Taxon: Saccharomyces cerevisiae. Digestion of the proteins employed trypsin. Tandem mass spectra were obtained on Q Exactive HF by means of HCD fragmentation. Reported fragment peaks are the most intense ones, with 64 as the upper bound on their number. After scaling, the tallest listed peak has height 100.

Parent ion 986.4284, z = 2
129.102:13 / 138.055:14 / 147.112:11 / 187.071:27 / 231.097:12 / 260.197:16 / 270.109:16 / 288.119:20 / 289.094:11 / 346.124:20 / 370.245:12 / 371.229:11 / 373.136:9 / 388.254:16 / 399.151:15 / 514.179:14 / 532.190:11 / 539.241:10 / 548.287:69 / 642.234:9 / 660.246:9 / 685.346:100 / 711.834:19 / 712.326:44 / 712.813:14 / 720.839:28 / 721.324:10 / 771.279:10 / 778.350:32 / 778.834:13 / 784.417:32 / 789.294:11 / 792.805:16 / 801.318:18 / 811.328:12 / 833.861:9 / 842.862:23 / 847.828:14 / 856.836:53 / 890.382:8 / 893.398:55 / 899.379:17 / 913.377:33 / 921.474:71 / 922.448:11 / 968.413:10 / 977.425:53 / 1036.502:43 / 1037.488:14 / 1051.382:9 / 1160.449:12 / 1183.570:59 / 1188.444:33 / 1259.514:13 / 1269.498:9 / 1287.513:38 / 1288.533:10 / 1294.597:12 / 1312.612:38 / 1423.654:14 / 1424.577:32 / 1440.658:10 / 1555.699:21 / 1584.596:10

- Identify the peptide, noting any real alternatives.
  GETEDQEFDHVHC[Carbamidomethyl]QLK
ID confidence: confident, 99%

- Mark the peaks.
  {"129.102": "y(1)-H2O", "147.112": "y(1)", "187.071": "b(2)", "231.097": "internal-ET", "260.197": "y(2)", "270.109": "b(3)-H2O", "288.119": "b(3)", "289.094": "internal-C[Carbamidomethyl]Q", "346.124": "internal-TED", "370.245": "y(3)-H2O", "371.229": "y(3)-NH3", "373.136": "internal-EDQ", "388.254": "y(3)", "399.151": "b(4)-H2O", "514.179": "b(5)-H2O", "532.190": "b(5)", "539.241": "internal-HC[Carbamidomethyl]QL", "548.287": "y(4)", "642.234": "b(6)-H2O", "660.246": "b(6)", "685.346": "y(5)", "711.834": "y(11)-H2O 2+", "712.326": "y(11)-NH3 2+", "720.839": "y(11) 2+", "771.279": "b(7)-H2O", "778.350": "y(12) 2+", "784.417": "y(6)", "789.294": "b(7)", "792.805": "b(13) 2+", "833.861": "y(13)-H2O 2+", "847.828": "b(14)-H2O 2+", "856.836": "b(14) 2+", "893.398": "y(14) 2+", "913.377": "b(15) 2+", "921.474": "y(7)", "977.425": "prec-H2O 2+", "1036.502": "y(8)", "1051.382": "b(9)", "1160.449": "a(10)", "1183.570": "y(9)", "1188.444": "b(10)", "1259.514": "a(11)", "1269.498": "b(11)-H2O", "1287.513": "b(11)", "1294.597": "y(10)-H2O", "1312.612": "y(10)", "1423.654": "y(11)-NH3", "1424.577": "b(12)", "1440.658": "y(11)", "1555.699": "y(12)", "1584.596": "b(13)"}

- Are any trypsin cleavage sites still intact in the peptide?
  No, none.

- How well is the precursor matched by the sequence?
  Error -0.3 ppm vs. calculated m/z 986.4287.